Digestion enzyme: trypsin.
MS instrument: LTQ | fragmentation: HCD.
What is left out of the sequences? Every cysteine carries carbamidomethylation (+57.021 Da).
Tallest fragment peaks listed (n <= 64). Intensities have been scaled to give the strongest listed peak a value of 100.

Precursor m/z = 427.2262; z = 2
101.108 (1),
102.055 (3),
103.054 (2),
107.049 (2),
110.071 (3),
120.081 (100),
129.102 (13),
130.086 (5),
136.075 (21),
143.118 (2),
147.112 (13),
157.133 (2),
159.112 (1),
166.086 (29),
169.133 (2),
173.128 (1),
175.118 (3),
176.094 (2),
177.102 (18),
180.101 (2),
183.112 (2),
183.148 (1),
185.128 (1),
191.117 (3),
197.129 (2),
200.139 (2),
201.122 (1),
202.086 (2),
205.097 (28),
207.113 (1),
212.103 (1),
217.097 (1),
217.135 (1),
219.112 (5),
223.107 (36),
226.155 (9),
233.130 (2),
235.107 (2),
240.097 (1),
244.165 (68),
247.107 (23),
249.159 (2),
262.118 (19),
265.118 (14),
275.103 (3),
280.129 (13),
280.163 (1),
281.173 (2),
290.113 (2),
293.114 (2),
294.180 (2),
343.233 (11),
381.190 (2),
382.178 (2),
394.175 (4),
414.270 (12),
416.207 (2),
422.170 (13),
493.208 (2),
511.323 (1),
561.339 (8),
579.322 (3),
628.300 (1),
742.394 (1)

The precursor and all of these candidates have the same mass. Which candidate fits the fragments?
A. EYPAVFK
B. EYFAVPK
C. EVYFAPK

It is B, EYFAVPK. Looking at matched b and y ions, we get 5 for A, 7 for B and 2 for C.

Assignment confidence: confident, 99%
Fragment annotation: 101.108 (Imm-K), 102.055 (a1), 120.081 (Imm-F), 129.102 (y1-H2O), 130.086 (y1-NH3), 136.075 (Imm-Y), 147.112 (y1), 169.133 (int. VP-CO), 191.117 (int. FA-CO), 197.129 (int. VP), 219.112 (int. FA), 226.155 (y2-H2O), 244.165 (y2), 265.118 (a2), 275.103 (b2-H2O), 281.173 (y5^2), 293.114 (b2), 343.233 (y3), 382.178 (int. YFA), 414.270 (y4), 422.170 (b3-H2O), 493.208 (b4-H2O), 561.339 (y5)